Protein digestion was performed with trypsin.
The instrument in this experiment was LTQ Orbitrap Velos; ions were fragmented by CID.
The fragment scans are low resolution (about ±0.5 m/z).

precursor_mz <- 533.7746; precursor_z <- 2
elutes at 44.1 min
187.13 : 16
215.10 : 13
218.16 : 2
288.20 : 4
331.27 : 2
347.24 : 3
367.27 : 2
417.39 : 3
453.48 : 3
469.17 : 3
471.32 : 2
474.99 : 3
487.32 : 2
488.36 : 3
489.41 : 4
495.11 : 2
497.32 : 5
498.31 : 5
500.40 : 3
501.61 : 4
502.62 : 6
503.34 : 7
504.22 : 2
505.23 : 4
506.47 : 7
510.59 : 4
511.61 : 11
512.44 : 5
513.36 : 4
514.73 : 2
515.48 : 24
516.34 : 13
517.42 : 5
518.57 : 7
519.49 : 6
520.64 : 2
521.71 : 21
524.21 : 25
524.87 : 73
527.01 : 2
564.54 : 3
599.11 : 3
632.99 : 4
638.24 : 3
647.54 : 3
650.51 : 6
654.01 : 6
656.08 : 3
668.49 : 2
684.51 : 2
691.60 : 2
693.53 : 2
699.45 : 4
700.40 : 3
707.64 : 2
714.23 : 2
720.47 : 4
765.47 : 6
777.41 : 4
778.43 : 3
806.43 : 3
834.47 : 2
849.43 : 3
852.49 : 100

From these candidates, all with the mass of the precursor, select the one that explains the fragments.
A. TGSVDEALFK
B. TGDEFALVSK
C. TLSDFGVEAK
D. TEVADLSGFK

Option C.

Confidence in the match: 0.99
Marked peaks:
- y8, 852.49
- prec-H2O 2+, 524.87
- a2, 187.13
- b2, 215.10
- y5, 503.34
- y7, 765.47
- y6, 650.51
- b7, 720.47
- y3, 347.24
- b8, 849.43
- y5 isotope, 504.22
- y2, 218.16
- y8-H2O, 834.47